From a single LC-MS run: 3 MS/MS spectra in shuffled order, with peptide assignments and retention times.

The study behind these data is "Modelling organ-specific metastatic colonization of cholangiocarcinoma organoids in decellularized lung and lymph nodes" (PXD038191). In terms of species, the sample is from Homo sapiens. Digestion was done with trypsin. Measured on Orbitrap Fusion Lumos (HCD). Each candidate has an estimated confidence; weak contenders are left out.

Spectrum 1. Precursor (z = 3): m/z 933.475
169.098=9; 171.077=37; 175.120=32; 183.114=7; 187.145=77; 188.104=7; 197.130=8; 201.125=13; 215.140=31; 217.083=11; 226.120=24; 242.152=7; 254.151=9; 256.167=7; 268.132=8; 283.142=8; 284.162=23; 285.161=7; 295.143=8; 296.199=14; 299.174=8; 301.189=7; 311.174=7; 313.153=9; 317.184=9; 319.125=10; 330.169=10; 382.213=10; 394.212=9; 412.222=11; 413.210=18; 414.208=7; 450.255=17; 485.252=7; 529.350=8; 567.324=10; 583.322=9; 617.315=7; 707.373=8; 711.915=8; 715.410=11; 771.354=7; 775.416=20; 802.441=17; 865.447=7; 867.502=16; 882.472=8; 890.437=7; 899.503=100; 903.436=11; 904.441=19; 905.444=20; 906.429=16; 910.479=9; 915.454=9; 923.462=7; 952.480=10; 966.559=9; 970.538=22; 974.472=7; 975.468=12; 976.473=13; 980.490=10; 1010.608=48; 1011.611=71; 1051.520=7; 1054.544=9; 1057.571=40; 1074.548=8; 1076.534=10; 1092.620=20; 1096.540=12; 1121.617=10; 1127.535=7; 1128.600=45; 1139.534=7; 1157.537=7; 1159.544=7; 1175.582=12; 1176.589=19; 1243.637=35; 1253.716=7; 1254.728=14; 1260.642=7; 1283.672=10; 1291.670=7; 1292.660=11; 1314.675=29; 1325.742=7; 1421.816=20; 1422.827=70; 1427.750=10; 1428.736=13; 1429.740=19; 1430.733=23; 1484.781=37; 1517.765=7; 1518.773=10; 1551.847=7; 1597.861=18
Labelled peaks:
* 175.120 = y1 +R
* 529.350 = y4 +QLL
* 715.410 = y6 +GE
* 802.441 = y7 +S
* 899.503 = y8 +P
* 450.255 = y8^2
* 970.538 = y9 +A
* 1057.571 = y10 +S
* 1128.600 = y11 +A
* 1243.637 = y12 +N[Deamidated]
* 1314.675 = y13 +A
* 1427.750 = y14 +L
* 1484.781 = y15 +G
* 1597.861 = y16 +L
* 1054.544 = y21^2
* 1292.660 = y25^2
* 215.140 = b2 +TL
* 906.429 = b8
* 882.472 = y8-NH3
* 1260.642 = y25-CH4SO^2
* 197.130 = b2-H2O
* 284.162 = b3-H2O
* 413.210 = b4-H2O
* 187.145 = a2
* 242.152 = int GLA
* 313.153 = int APSG
* 330.169 = int LSE
Match: TLSELM[Oxidation]SQTGHLGLAN[Deamidated]ASAPSGEQLLR 0.99
Retention time: 82.8 min

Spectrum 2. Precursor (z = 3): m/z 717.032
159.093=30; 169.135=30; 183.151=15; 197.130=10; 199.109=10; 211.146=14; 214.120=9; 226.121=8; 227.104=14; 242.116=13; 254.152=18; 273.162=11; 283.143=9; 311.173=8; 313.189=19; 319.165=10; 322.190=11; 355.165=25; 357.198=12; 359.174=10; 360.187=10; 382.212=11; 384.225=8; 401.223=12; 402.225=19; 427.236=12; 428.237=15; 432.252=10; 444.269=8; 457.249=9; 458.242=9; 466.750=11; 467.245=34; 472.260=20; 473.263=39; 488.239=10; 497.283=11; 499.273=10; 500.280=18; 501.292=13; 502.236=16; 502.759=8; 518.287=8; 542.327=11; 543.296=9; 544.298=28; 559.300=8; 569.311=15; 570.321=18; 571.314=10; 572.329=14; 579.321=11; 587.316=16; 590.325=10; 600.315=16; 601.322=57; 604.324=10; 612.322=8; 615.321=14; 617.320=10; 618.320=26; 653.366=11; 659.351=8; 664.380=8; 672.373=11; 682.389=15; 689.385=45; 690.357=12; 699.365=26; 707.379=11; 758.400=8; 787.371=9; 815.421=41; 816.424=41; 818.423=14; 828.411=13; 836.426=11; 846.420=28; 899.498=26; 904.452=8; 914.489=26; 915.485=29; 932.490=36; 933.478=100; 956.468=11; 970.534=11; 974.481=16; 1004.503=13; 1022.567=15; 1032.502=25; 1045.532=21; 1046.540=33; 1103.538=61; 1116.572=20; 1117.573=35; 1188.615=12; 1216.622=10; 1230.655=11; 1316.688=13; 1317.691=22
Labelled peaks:
* 319.165 = y3 +GN[Deamidated]K
* 432.252 = y4 +L
* 579.321 = y5 +F
* 707.379 = y6 +Q
* 836.426 = y7 +E
* 933.478 = y8 +P
* 467.245 = y8^2
* 1046.540 = y9 +L
* 1117.573 = y10 +A
* 559.300 = y10^2
* 497.283 = b4
* 612.322 = b5 +D
* 699.365 = b6 +S
* 846.420 = b7 +F
* 1032.502 = b8 +W
* 1103.538 = b9 +A
* 1216.622 = b10 +L
* 690.357 = y6-NH3
* 818.423 = y7-H2O
* 458.242 = y8-H2O^2
* 828.411 = b7-H2O
* 1004.503 = a8
* 355.165 = int PEQ
* 502.236 = int PEQF
* 615.321 = int PEQFL
* 159.093 = immonium W
Match: FLVHDSFWALPEQFLGN[Deamidated]K 0.85
Retention time: 112.4 min

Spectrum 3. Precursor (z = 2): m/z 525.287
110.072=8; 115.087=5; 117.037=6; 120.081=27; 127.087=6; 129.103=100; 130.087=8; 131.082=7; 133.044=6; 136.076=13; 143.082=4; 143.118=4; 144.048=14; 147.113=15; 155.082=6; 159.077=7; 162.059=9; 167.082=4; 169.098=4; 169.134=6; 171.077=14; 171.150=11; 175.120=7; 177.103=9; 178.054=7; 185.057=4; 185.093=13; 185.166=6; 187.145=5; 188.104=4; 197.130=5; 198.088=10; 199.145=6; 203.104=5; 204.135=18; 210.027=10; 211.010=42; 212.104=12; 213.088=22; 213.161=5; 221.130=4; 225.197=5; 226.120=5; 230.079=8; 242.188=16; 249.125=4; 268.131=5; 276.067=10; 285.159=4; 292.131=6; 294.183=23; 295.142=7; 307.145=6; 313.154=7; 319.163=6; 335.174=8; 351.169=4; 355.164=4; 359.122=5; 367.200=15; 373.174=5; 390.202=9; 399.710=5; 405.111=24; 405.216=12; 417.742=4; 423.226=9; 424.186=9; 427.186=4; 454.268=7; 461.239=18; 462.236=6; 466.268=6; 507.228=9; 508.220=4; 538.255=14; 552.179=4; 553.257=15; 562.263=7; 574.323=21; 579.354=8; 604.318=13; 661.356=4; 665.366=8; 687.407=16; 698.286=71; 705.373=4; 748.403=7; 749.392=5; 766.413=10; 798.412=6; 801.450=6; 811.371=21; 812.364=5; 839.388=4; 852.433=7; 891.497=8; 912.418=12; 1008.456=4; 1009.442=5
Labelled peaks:
* 147.113 = y1 +K
* 204.135 = y2 +G
* 319.163 = y3 +D
* 390.202 = y4 +A
* 461.239 = y5 +A
* 574.323 = y6 +L
* 687.407 = y7 +L
* 417.742 = y8^2 +F
* 891.497 = y9 +G
* 159.077 = b2 +AS
* 129.103 = y1-H2O
* 130.087 = y1-NH3
* 373.174 = y4-NH3
* 198.088 = b3-H2O
* 131.082 = a2
* 188.104 = a3
* 120.081 = immonium F
Match: ASGFLLAADGK 0.99
Retention time: 62.2 min